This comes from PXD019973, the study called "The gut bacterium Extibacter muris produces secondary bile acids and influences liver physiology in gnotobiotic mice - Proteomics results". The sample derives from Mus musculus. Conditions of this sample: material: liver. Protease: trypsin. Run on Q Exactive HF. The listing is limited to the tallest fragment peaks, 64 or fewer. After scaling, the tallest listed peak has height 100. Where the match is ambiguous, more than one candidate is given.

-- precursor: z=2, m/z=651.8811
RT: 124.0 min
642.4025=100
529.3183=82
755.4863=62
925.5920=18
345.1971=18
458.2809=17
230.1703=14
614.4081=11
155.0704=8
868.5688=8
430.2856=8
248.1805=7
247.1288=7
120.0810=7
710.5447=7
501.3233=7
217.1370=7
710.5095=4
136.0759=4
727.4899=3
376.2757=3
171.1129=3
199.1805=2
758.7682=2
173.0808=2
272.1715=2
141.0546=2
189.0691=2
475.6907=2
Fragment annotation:
247.13 → y2
345.20 → b1
458.28 → b2
529.32 → b3
642.40 → b4
755.49 → b5
868.57 → b6
925.59 → b7
430.29 → a2
501.32 → a3
614.41 → a4
727.49 → a5
171.11 → int(LG)
189.07 → int(GM)
230.17 → cleaved tag
Assignment: (tmt)-DLAILLGMLD
P(correct): 99%
Mods: a TMT 6/10/11-plex tag on the N-terminus
Formula: C56[13C]4H104N11[15N]O17S
Monoisotopic mass: 1301.7468 Da
Precursor error: +0.7 ppm
Share of listed intensity explained: 85%
Bond coverage: 8 of 9
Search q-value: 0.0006
Protein: Peroxiredoxin-6 (Prdx6, O08709)
Termini: one end was not made by the enzyme
Order not shown by the fragments: L9-D10